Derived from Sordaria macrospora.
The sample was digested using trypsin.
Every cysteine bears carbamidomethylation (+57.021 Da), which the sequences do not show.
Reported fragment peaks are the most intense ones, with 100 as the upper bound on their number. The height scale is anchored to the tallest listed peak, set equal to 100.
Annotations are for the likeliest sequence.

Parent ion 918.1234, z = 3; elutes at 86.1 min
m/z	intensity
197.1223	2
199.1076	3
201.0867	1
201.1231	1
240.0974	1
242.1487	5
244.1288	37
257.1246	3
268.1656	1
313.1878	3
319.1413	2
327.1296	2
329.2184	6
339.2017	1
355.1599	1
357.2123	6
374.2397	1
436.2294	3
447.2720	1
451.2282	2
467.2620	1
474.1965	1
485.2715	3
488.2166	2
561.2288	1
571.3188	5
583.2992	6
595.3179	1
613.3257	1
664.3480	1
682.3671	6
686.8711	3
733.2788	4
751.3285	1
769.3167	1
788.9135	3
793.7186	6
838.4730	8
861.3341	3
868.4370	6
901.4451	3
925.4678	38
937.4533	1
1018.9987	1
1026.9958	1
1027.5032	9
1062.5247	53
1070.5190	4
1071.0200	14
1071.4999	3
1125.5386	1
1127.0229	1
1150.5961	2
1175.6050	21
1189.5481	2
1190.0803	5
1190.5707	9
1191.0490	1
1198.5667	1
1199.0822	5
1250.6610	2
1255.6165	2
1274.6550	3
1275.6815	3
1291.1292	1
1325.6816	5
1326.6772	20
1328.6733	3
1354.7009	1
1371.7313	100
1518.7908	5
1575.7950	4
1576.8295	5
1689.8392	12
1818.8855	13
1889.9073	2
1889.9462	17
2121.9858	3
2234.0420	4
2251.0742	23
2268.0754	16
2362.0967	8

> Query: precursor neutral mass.
2751.348 Da, from (m/z − 1.00728) × 3.

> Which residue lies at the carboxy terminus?
R (arginine).

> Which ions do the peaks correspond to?
436.2294 = y3 +NFR, 583.2992 = y4 +F, 682.3671 = y5 +V, 868.4370 = y6 +W, 925.4678 = y7 +G, 1062.5247 = y8 +H, 1175.6050 = y9 +I, 1274.6550 = y10 +V, 1371.7313 = y11 +P, 1518.7908 = y12 +F, 1575.7950 = y13 +G, 1689.8392 = y14 +N, 1818.8855 = y15 +E, 1889.9462 = y16 +A, 1026.9958 = y17++ +Y, 1070.5190 = y18++ +S, 2268.0754 = y19 +Q, 1198.5667 = y20++ +Q, 244.1288 = b3 +TAA, 357.2123 = b4 +L, 485.2715 = b5 +Q, 613.3257 = b6 +Q, 1354.7009 = y11-NH3, 901.4451 = y15-NH3++, 2251.0742 = y19-NH3, 1125.5386 = y19-H2O++, 1190.0803 = y20-NH3++, 339.2017 = b4-H2O, 467.2620 = b5-H2O, 595.3179 = b6-H2O, 1027.5032 = b19-NH3++, 329.2184 = a4, 201.0867 = internal AE, 242.1487 = internal LQ, 257.1246 = internal QQ, 313.1878 = internal ALQ, 319.1413 = internal NGF, 447.2720 = internal PVIH

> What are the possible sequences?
{"TAALQQSYAENGFPVIHGWVFNFR": 0.99}

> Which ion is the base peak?
Ion y11 is the peak at m/z 1371.7313: the last 11 residues (PVIHGWVFNFR), charge 1+.

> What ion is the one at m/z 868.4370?
The peak at m/z 868.4370 belongs to y6, i.e. the last 6 residues (WVFNFR), charge 1+.